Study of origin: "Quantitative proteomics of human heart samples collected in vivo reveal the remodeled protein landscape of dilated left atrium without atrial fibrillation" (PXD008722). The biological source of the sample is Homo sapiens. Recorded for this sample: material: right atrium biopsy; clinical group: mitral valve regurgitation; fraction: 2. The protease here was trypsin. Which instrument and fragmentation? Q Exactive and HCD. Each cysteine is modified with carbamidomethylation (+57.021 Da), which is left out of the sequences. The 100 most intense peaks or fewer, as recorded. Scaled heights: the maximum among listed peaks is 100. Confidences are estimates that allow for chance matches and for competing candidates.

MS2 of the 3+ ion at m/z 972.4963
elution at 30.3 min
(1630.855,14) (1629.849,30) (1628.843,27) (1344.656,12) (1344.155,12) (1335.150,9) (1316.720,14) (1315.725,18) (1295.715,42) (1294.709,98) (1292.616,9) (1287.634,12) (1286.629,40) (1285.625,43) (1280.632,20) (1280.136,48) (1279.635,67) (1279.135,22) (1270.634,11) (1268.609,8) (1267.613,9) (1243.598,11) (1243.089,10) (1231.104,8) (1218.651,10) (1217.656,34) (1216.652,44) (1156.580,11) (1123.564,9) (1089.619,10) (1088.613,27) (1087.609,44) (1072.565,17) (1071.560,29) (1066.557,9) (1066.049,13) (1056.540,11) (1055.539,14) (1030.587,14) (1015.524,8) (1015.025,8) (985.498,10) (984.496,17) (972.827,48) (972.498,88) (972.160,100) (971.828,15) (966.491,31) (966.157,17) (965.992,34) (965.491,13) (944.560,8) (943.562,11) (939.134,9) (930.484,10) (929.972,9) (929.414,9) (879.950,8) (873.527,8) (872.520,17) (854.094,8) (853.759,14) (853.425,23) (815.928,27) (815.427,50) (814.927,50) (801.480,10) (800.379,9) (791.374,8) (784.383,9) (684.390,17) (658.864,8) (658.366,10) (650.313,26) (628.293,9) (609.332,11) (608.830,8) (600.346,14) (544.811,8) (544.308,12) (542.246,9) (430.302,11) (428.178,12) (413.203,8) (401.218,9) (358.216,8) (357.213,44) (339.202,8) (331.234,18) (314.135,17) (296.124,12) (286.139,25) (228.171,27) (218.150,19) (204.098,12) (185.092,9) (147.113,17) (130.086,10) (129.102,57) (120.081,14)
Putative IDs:
* VKEPSQDTVATEPSEVEGSAANKEVLAK as its M+2 isotope (firm)
Modified residues: none | Calculated mass: 2912.4615 Da | Cleavages seen: 19 of 27 | Source protein: Ubiquitin carboxyl-terminal hydrolase 28 (USP28, Q96RU2) | Position in protein: 63-90 | Precursor neutral mass: 2914.467 Da (M+2 peak)
Interpreted peaks:
972.160	parent+++ isotope
972.498	parent+++ 2nd isotope
1279.635	y25++ isotope
129.102	y1-H2O+
815.427	y16++ isotope
814.927	y16++
972.827	parent+++ 3rd isotope
1280.136	y25++ 2nd isotope
1216.652	y12+
1087.609	y11+
357.213	b3+
1285.625	b12+
1286.629	b12+ isotope
965.992	y19++ isotope
1217.656	y12+ isotope
966.491	parent-NH3+++ isotope
1629.849	y16+ isotope
228.171	b2+
815.928	y16++ 2nd isotope
1088.613	y11+ isotope
1628.843	y16+
286.139	internal VEG
1279.135	y25++
1280.632	y25++ 3rd isotope
218.150	y2+
1315.725	y13+
331.234	y3+
984.496	b9+
872.520	y8+
147.113	y1+
314.135	internal EPS
966.157	parent-NH3+++
971.828	parent+++
1055.539	b10+
1316.720	y13+ isotope
1630.855	y16+ 2nd isotope
1030.587	y10+
965.491	y19++
544.308	y11++
428.178	internal PSQD
1287.634	b12+ 2nd isotope
296.124	internal EPS-H2O
1156.580	b11+
430.302	y4+
1056.540	b10+ isotope
943.562	y9+
609.332	y12++ isotope
1218.651	y12+ 2nd isotope
985.498	b9+ isotope
130.086	y1-NH3+
1089.619	y11+ 2nd isotope
658.366	y13++
801.480	y7+
628.293	internal PSQDTV
185.092	internal PS
1335.150	y26-NH3++
542.246	internal PSEVE
929.972	y18++
784.383	b7+
1267.613	b12-H2O+
1268.609	b12-H2O+ isotope
873.527	y8+ isotope
413.203	internal PSEV
544.811	y11++ isotope
358.216	b3+ isotope
944.560	y9+ isotope
658.864	y13++ isotope
608.830	y12++
791.374	b15-NH3++
1015.025	y20++
1015.524	y20++ isotope
339.202	b3-H2O+